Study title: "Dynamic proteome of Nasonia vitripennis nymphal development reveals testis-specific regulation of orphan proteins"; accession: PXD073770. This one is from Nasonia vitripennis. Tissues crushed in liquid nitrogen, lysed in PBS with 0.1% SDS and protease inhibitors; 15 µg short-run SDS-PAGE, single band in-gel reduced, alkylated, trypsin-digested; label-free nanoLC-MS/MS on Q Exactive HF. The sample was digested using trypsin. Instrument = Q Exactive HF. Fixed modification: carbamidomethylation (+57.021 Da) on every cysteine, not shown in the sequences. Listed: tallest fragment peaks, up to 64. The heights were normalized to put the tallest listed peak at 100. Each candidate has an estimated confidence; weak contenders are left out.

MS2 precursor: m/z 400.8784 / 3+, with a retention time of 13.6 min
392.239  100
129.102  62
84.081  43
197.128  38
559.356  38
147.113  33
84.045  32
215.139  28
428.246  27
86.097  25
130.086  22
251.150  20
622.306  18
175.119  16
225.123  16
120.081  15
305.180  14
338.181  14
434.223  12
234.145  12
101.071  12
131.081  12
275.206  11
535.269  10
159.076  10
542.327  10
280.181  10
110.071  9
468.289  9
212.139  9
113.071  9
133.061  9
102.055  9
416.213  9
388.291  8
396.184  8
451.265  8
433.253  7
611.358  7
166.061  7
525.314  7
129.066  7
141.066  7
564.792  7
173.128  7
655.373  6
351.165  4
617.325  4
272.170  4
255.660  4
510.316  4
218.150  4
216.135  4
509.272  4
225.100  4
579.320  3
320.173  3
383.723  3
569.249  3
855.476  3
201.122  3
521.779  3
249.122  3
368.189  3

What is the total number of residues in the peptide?
Peptide length = 11 residues.

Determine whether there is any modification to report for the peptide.
Negative.

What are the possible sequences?
* IHSLQSTEASK: 99%

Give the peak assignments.
147.113: y1; 234.145: y2; 305.180: y3; 434.223: y4; 535.269: y5; 622.306: y6; 251.150: b2; 338.181: b3; 451.265: b4; 579.320: b5; 129.102: y1-H2O; 130.086: y1-NH3; 216.135: y2-H2O; 416.213: y4-H2O; 320.173: b3-H2O; 433.253: b4-H2O; 84.045: immonium E-H2O; 84.081: immonium K-NH3; 86.097: immonium L/I; 101.071: immonium Q; 102.055: immonium E; 110.071: immonium H

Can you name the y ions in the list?
y1, y2, y3, y4, y5 and y6.

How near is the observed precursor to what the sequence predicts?
Expected m/z 400.8788; deviation -1.0 ppm.

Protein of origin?
transketolase (100115215, A0A7M7GLR0), residues 19 to 29.

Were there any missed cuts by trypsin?
Zero.